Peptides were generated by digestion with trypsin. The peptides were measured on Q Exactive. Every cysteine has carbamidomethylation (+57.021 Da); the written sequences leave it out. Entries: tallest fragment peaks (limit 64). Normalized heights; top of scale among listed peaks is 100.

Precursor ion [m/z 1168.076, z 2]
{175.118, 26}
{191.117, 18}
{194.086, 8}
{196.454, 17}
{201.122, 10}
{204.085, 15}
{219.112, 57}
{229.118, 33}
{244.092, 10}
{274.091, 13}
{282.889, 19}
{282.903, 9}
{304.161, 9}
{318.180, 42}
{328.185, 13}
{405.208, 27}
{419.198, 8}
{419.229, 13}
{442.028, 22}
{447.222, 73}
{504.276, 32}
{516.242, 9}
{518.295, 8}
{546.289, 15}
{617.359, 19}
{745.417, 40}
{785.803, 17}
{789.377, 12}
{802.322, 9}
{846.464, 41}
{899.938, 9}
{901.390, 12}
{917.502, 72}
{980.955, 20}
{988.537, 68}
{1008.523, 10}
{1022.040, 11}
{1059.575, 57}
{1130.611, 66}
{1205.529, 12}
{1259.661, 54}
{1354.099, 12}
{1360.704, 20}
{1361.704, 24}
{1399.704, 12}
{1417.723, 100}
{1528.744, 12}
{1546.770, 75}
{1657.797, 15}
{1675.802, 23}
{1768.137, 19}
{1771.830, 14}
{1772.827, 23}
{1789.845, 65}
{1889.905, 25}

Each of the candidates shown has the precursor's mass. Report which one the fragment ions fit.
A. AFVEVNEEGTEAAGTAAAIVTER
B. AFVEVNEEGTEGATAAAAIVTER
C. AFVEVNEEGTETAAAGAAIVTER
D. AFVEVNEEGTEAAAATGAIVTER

D. Totals of matched b and y ions: 20 for A, 18 for B, 18 for C and 23 for D.

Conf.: very strong, 99%
Peaks accounted for: 175.118 (y1) | 191.117 (a2) | 201.122 (internal VT) | 219.112 (b2) | 229.118 (internal VE) | 244.092 (internal NE) | 304.161 (y2) | 318.180 (b3) | 328.185 (internal VEV) | 405.208 (y3) | 419.229 (a4) | 447.222 (b4) | 504.276 (y4) | 518.295 (a5) | 546.289 (b5) | 617.359 (y5) | 745.417 (y7) | 789.377 (b7) | 846.464 (y8) | 901.390 (b8-NH3) | 917.502 (y9) | 988.537 (y10) | 1059.575 (y11) | 1130.611 (y12) | 1205.529 (b11) | 1259.661 (y13) | 1360.704 (y14) | 1361.704 (y14 13C) | 1399.704 (y15-H2O) | 1417.723 (y15) | 1528.744 (y16-H2O) | 1546.770 (y16) | 1657.797 (y17-H2O) | 1675.802 (y17) | 1771.830 (y18-H2O) | 1772.827 (y18-NH3) | 1789.845 (y18)